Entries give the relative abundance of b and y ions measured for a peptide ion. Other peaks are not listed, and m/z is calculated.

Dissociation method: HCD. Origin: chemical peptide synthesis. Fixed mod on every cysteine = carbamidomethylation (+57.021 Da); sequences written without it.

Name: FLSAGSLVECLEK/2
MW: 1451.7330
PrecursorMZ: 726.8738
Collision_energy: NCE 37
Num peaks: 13
147.113 241 y1+
261.160 999 b2+
276.155 237 y2+
348.192 265 b3+
389.239 182 y3+
549.270 845 y4+
678.313 692 y5+
777.381 560 y6+
890.465 306 y7+
977.497 211 y8+
1034.519 469 y9+
1105.556 256 y10+
1192.588 770 y11+

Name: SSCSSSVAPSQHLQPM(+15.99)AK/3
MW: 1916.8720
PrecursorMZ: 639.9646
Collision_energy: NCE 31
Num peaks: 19
147.113 144 y1+
175.071 228 b2+
218.150 84 y2+
335.102 173 b3+
422.134 66 b4+
462.238 513 y4+
528.269 69 y9++
576.795 999 y10++
590.297 64 y5+
612.314 813 y11++
661.848 337 y12++
703.381 67 y6+
705.364 452 y13++
748.880 466 y14++
792.396 499 y15++
840.440 162 y7+
872.411 119 y16++
1152.583 359 y10+
1223.620 99 y11+

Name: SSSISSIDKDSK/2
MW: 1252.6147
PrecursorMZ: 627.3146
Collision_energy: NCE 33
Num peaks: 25
147.113 96 y1+
175.071 162 b2+
234.145 516 y2+
262.103 198 b3+
349.172 87 y3+
375.187 61 b4+
396.709 9 y7++
440.225 94 y8++
462.219 42 b5+
477.267 177 y4+
496.767 80 y9++
540.283 198 y10++
549.251 6 b6+
583.799 105 y11++
592.294 178 y5+
662.336 8 b7+
705.378 121 y6+
777.362 9 b8+
792.410 337 y7+
879.442 999 y8+
905.457 5 b9+
992.526 159 y9+
1020.484 223 b10+
1079.558 128 y10+
1107.516 22 b11+

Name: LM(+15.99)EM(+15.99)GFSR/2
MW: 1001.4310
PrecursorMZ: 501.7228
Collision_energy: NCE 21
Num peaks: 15
175.119 48 y1+
261.127 446 b2+
262.151 82 y2+
371.663 23 y6++
390.169 103 b3+
409.219 30 y3+
445.181 494 y7++
466.241 172 y4+
537.205 66 b4+
594.226 11 b5+
613.276 164 y5+
741.295 30 b6+
742.319 999 y6+
828.327 12 b7+
889.354 107 y7+

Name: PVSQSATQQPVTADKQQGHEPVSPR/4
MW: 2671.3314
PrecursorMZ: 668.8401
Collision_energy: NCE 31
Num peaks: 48
175.119 19 y1+
197.128 192 b2+
272.172 50 y2+
278.166 29 y5++
284.160 56 b3+
336.174 96 y9+++
359.204 61 y3+
411.217 22 y7++
412.219 78 b4+
421.558 9 y11+++
439.728 11 y8++
458.272 11 y4+
483.580 11 y13+++
499.251 61 b5+
517.262 57 y14+++
550.285 7 y15+++
555.325 379 y5+
567.786 17 y10++
570.288 141 b6+
582.636 321 y16+++
625.322 9 y17+++
631.834 86 y11++
663.664 44 b19+++
671.336 81 b7+
684.367 91 y6+
689.347 81 y12++
701.691 19 y19+++
706.679 24 b20+++
724.866 120 y13++
725.370 97 y20+++
754.380 35 y21+++
775.390 445 y14++
799.394 100 b8+
821.426 30 y7+
824.924 102 y15++
826.077 60 y23+++
873.450 999 y16++
878.448 55 y8+
927.453 110 b9+
937.479 42 y17++
1001.509 22 y18++
1006.506 39 y9+
1052.032 19 y19++
1131.067 20 y21++
1134.565 33 y10+
1262.660 15 y11+
1377.687 12 y12+
1549.772 6 y14+

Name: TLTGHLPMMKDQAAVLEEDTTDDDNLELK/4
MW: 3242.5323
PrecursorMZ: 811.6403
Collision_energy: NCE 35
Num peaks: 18
147.113 723 y1+
215.139 702 b2+
260.197 736 y2+
389.239 273 y3+
502.324 201 y4+
510.267 633 b5+
616.366 305 y5+
623.351 999 b6+
731.393 380 y6+
748.373 605 b14++
797.908 616 b15++
846.420 649 y7+
851.444 208 b8+
854.450 267 b16++
961.447 761 y8+
982.485 446 b9+
1062.495 494 y9+
1110.580 210 b10+

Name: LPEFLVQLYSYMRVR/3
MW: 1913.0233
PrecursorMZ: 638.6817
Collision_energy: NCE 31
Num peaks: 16
175.119 59 y1+
211.144 86 b2+
340.187 70 b3+
487.255 63 b4+
487.747 16 y7++
544.289 45 y8++
600.339 21 b5+
608.319 230 y9++
657.853 394 y10++
714.395 404 y11++
787.929 999 y12++
811.424 15 y6+
827.466 18 b7+
852.451 830 y13++
900.977 519 y14++
974.488 13 y7+